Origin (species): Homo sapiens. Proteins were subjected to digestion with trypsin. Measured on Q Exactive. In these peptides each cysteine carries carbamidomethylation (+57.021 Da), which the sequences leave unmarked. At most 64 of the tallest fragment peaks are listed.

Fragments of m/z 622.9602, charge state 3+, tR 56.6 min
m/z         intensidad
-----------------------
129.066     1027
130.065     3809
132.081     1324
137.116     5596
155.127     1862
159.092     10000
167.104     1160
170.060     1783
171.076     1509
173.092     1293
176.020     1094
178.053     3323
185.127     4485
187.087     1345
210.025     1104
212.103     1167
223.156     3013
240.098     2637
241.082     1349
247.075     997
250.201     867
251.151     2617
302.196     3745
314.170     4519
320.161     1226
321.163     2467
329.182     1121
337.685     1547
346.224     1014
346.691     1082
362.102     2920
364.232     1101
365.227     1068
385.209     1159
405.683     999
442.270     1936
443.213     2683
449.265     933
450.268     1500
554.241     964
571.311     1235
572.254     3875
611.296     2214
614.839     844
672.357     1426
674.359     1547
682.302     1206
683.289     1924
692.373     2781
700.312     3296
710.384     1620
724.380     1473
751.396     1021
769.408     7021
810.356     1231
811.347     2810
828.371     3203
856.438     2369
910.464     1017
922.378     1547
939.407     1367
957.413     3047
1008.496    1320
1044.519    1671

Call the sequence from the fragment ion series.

A precursor at m/z 622.9602 with charge 3+ means a neutral mass of 1865.859 Da.

Series: y; read from: C-terminus; start: water plus a proton (19.018):
y1 185.127: +166.109 = R(+10.01)
y2 314.170: +129.043 = E
y3 443.213: +129.043 = E
y4 572.254: +129.041 = E
y5 700.312: +128.058 = Q
y6 828.371: +128.059 = Q
y7 957.413: +129.042 = E
Subtract the last y ion from the whole peptide (MH+): 909.45 = unidentified residues

Start at 1.007 (a proton) and follow the b series from the N-terminus:
b(n) 250.201: +249.194 = unidentified residues
b(n) 365.227: +115.026 = D
b(n) 611.296: +246.069 = possibly D + M (order not shown)
b(n) 724.380: +113.084 = L/I
b(n) 910.464: +186.084 = W

Result: (249.194 Da)D(246.069 Da)LWEQQEEER(+10), incomplete where a mass is shown. L = Leu or Ile.

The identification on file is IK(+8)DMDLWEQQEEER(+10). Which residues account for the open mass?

Gap 249.194 -> IK(+8) (249.193)
Gap 246.069 -> MD (246.067)
Whole peptide: calculated 1865.858 Da, measured 1865.859.

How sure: 99%
Explained peaks: y(1) at 185.13, y(2) at 314.17, y(3) at 443.21, y(4) at 572.25, y(5) at 700.31, y(6) at 828.37, y(7) at 957.41, b(2) at 250.20, b(3) at 365.23, b(5) at 611.30, b(6) at 724.38, b(7) at 910.46, y(4)-H2O at 554.24, y(5)-H2O at 682.30, y(5)-NH3 at 683.29, y(6)-H2O at 810.36, y(6)-NH3 at 811.35, y(6)-H2O²⁺ at 405.68, y(7)-H2O at 939.41, internal DMD at 362.10, imm(W) at 159.09